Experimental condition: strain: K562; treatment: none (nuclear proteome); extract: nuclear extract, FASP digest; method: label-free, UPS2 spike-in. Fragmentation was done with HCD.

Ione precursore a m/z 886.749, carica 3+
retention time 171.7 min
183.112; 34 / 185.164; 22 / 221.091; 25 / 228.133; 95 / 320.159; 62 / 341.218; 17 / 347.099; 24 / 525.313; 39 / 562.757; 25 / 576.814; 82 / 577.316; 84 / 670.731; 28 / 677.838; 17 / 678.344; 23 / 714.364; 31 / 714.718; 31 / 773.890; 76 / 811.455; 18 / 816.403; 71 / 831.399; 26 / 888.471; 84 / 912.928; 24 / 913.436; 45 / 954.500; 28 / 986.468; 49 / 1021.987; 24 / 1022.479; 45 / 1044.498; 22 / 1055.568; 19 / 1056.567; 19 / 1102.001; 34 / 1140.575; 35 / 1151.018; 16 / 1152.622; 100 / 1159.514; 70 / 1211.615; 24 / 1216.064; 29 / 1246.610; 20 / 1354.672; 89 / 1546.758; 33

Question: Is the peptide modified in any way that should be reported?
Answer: Yes, record carbamidomethylation on C6.

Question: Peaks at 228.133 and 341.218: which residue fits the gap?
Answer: The spacing of 113.085 matches leucine or isoleucine (L/I), whose residue mass is 113.084.

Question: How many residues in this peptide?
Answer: It has 24 residues.

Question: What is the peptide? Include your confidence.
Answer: {"GAVLDC[Carbamidomethyl]AFYDPTHAWSGGLDHQLK": 0.99}

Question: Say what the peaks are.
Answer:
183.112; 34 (unassigned) / 185.164; 22 (unassigned) / 221.091; 25 (unassigned) / 228.133; 95 (b3) / 320.159; 62 (unassigned) / 341.218; 17 (b4) / 347.099; 24 (internal DC[Carbamidomethyl]A) / 525.313; 39 (y4) / 562.757; 25 (unassigned) / 576.814; 82 (unassigned) / 577.316; 84 (unassigned) / 670.731; 28 (unassigned) / 677.838; 17 (unassigned) / 678.344; 23 (unassigned) / 714.364; 31 (unassigned) / 714.718; 31 (unassigned) / 773.890; 76 (y14^2) / 811.455; 18 (unassigned) / 816.403; 71 (unassigned) / 831.399; 26 (y15^2) / 888.471; 84 (unassigned) / 912.928; 24 (y16^2) / 913.436; 45 (y16^2 13C) / 954.500; 28 (y9) / 986.468; 49 (y17^2) / 1021.987; 24 (y18^2) / 1022.479; 45 (unassigned) / 1044.498; 22 (unassigned) / 1055.568; 19 (unassigned) / 1056.567; 19 (unassigned) / 1102.001; 34 (y19^2) / 1140.575; 35 (y10) / 1151.018; 16 (unassigned) / 1152.622; 100 (unassigned) / 1159.514; 70 (y20^2) / 1211.615; 24 (y11) / 1216.064; 29 (y21^2) / 1246.610; 20 (unassigned) / 1354.672; 89 (unassigned) / 1546.758; 33 (y14)

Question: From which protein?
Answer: Mitotic checkpoint protein BUB3 (BUB3, O43684), residues 57 to 80.

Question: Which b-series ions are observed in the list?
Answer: b3 and b4.

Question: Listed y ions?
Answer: y4, y9, y10, y11, y14, y15, y16, y17, y18, y19, y20 and y21.

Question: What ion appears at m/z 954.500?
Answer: The peak at m/z 954.500 is the ion y9, which here means the last 9 residues (SGGLDHQLK), charge 1+.